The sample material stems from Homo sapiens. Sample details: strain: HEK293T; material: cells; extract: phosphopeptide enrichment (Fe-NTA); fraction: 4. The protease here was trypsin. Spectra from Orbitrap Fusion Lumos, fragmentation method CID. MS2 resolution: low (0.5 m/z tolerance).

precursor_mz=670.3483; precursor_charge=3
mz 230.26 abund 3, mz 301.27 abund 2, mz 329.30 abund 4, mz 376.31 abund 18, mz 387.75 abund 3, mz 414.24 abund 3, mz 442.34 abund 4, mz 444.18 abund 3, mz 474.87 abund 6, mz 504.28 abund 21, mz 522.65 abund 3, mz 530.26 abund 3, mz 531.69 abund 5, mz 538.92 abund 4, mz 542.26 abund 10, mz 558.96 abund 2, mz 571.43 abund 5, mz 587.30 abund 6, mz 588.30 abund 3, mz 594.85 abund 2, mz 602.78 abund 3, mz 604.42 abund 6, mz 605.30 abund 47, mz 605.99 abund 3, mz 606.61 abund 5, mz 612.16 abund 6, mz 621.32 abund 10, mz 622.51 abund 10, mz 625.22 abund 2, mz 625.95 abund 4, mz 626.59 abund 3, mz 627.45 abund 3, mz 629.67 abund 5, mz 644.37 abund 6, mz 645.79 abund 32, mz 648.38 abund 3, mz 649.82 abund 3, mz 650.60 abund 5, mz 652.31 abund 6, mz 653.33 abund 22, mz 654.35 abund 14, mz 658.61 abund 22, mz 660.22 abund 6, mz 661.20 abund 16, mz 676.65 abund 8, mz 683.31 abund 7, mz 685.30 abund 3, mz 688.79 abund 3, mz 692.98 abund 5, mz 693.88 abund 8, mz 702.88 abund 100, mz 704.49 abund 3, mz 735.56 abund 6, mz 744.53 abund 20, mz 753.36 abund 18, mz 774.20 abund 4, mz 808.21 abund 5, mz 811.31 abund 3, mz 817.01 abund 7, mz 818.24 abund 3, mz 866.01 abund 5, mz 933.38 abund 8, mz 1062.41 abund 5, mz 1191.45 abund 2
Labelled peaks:
ion	m/z
y(1)	376.31
y(2)	504.28
y(7)^2+	538.92
b(3)-98	542.26
b(9)-98^2+	604.42
y(3)	605.30
a(3)	612.16
b(9)^2+	653.33
y(10)^2+	685.30
b(10)^2+	702.88
b(11)-18^2+	744.53
b(11)^2+	753.36
b(6)	933.38
b(7)	1062.41
b(8)	1191.45
Peptide candidates:
1. [+229.1629]-TQT[+79.9663]PPVEENVTQK[+229.1629] [probable]
2. [+229.1629]-T[+79.9663]QTPPVEENVTQK[+229.1629] [outside chance]
Calculated monoisotopic mass: 2008.0284 Da; Bond coverage: 8 of 12; Protein's organism: Homo sapiens; Observed mass: 2008.023 Da; Order taken from the database: T1-T3, P4-V6